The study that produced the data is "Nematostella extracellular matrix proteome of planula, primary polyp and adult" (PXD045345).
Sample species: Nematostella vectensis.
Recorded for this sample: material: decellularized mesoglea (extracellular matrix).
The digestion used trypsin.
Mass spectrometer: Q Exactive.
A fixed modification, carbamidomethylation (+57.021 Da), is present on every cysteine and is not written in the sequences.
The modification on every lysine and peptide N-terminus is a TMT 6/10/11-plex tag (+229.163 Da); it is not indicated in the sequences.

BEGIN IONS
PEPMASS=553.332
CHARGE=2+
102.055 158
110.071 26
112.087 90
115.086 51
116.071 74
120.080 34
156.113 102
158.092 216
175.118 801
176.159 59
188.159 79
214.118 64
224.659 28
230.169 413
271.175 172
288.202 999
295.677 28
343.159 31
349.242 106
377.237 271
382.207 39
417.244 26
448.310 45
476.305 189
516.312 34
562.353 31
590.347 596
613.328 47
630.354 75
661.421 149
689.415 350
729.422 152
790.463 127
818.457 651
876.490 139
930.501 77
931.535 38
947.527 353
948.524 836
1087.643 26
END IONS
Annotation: 175.118: y1, 288.202: y2, 417.244: y3, 516.312: y4, 630.354: y5, 729.422: y6, 377.237: b1, 476.305: b2, 590.347: b3, 689.415: b4, 818.457: b5, 931.535: b6, 158.092: y1-NH3, 271.175: y2-NH3, 613.328: y5-NH3, 349.242: a1, 448.310: a2, 562.353: a3, 661.421: a4, 790.463: a5, 214.118: VN internal, 343.159: NVE internal, 102.055: immonium E, 112.087: immonium R-NH3, 120.080: immonium F, 230.169: whole tag
Peptide: FVNVELR
Match confidence: near certain, 99%
Could also be: -
Formula: C48[13C]4H85N12[15N]O13
Matched intensity: 75%
Bond coverage: 6 of 6
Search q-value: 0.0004
From protein: Isoleucine--tRNA ligase, cytoplasmic (NEMVEDRAFT_v1g168885, A7SCA3)
Residues: 1079-1085
Taxon: Nematostella vectensis
Stretches of unproven order: none